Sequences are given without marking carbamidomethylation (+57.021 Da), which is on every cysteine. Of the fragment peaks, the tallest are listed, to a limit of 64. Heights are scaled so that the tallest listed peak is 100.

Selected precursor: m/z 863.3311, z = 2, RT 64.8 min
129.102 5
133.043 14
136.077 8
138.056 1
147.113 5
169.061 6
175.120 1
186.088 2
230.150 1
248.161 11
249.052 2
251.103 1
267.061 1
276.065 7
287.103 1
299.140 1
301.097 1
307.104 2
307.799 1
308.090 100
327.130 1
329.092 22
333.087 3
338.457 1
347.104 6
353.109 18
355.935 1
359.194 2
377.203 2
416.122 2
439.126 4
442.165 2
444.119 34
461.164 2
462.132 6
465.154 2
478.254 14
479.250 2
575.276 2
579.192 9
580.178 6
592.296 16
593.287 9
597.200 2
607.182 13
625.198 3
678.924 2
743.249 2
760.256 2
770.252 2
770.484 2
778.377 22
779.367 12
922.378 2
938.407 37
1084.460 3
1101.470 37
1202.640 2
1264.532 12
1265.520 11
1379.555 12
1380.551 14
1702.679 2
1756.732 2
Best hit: EGCDYYCWNTETK
Probability correct: 0.99
Chemical formula: C73H100N18O27S2 | Precursor mass error: +1.7 ppm | Bonds covered: 10 of 12 | Precursor neutral mass: 1724.648 Da | Residues whose order the peaks leave open: E1-C3
Peak identities:
m/z 129.102: y1-H2O
m/z 133.043: imm C(cam)
m/z 136.077: imm Y
m/z 147.113: y1
m/z 169.061: b2-H2O
m/z 230.150: y2-H2O
m/z 248.161: y2
m/z 276.065: int. CD
m/z 329.092: b3-H2O
m/z 333.087: int. GCD
m/z 347.104: b3
m/z 359.194: y3-H2O
m/z 377.203: y3
m/z 439.126: int. CDY
m/z 442.165: int. DYY
m/z 444.119: b4-H2O
m/z 461.164: int. CWN
m/z 462.132: b4
m/z 478.254: y4
m/z 575.276: y5-NH3
m/z 592.296: y5
m/z 597.200: a5
m/z 607.182: b5-H2O
m/z 625.198: b5
m/z 770.252: b6-H2O
m/z 778.377: y6
m/z 938.407: y7
m/z 1084.460: y8-NH3
m/z 1101.470: y8
m/z 1264.532: y9
m/z 1379.555: y10
m/z 1380.551: y10 isotope

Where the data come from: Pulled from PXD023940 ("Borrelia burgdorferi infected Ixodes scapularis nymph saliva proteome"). The protease used was trypsin. Acquired on Q Exactive.